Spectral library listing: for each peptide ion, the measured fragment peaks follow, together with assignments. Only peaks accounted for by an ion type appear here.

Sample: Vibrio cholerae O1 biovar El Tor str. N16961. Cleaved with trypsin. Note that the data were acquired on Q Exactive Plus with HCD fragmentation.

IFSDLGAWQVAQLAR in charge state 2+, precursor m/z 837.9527
m/z = 120.080 rel_int = 344 label = imm. F
m/z = 159.091 rel_int = 227 label = imm. W
m/z = 175.118 rel_int = 224 label = y(1)
m/z = 201.122 rel_int = 64 label = DL-CO internal
m/z = 229.118 rel_int = 55 label = DL internal
m/z = 233.164 rel_int = 471 label = a(2)
m/z = 246.156 rel_int = 175 label = y(2)
m/z = 261.159 rel_int = 297 label = b(2)
m/z = 316.149 rel_int = 67 label = SDL internal
m/z = 350.132 rel_int = 107 label = FSD internal
m/z = 359.239 rel_int = 59 label = y(3)
m/z = 463.217 rel_int = 111 label = b(4)
m/z = 487.297 rel_int = 99 label = y(4)
m/z = 558.332 rel_int = 388 label = y(5)
m/z = 657.401 rel_int = 238 label = y(6)
m/z = 785.459 rel_int = 517 label = y(7)
m/z = 971.533 rel_int = 718 label = y(8)
m/z = 1042.564 rel_int = 286 label = y(9)
m/z = 1099.596 rel_int = 999 label = y(10)
m/z = 1212.669 rel_int = 234 label = y(11)
m/z = 1414.730 rel_int = 423 label = y(13)
Est. probability: 99%